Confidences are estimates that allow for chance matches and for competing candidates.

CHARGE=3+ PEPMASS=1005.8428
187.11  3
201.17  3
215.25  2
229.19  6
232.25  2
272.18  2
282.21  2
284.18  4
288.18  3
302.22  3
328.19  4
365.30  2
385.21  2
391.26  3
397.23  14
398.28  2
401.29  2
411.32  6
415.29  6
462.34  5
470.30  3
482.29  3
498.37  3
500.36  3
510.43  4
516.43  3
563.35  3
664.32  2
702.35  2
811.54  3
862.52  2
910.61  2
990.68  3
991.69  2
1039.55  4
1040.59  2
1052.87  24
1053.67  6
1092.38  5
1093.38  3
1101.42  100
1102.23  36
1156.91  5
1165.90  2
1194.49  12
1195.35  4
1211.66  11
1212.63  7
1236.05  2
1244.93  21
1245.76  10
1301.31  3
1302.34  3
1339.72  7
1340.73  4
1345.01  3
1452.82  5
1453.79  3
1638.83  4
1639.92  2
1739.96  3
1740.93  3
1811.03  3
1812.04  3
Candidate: LDVSITGEPPPVATWLKGDEVFTTTEGR (prob. 99%)
Mods: none
Chemical formula: C135H211N33O45
Precursor error: -5.7 ppm
Matched intensity: 70%
Bonds covered: 21 of 27
Source protein: Myosin-binding protein C, fast-type (MYBPC2, Q14324)
Location: 564-591
Observed mass: 3014.507 Da
Fragment annotation:
201.17 → a2
215.25 → y2-NH3
229.19 → b2
232.25 → y2
328.19 → b3
397.23 → b4-H2O
398.28 → b4-H2O M+1
415.29 → b4
462.34 → y4
500.36 → a5
510.43 → b5-H2O
563.35 → y5
664.32 → y6
811.54 → y7
910.61 → y8
1039.55 → y9
1040.59 → y9 M+1
1052.87 → y19++
1101.42 → y20++
1165.90 → y21++
1194.49 → y22++
1211.66 → y11
1212.63 → y11 M+1
1244.93 → y23++
1301.31 → y24++
1339.72 → y12
1340.73 → y12 M+1
1345.01 → y25++
1452.82 → y13
1453.79 → y13 M+1
1638.83 → y14
1639.92 → y14 M+1
1739.96 → y15
1740.93 → y15 M+1
1811.03 → y16
1812.04 → y16 M+1

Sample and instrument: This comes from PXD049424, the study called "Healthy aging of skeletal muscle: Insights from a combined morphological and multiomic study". Source organism: Homo sapiens. Sample conditions: material: skeletal muscle biopsy; clinical group: healthy (no neuromuscular disorder); extract: whole tissue protein lysate, tryptic digest. Enzymatic digestion was performed using trypsin. Note that the data were acquired on Orbitrap Fusion Lumos with HCD fragmentation. Fragment masses are of low resolution, good to about 0.5 m/z.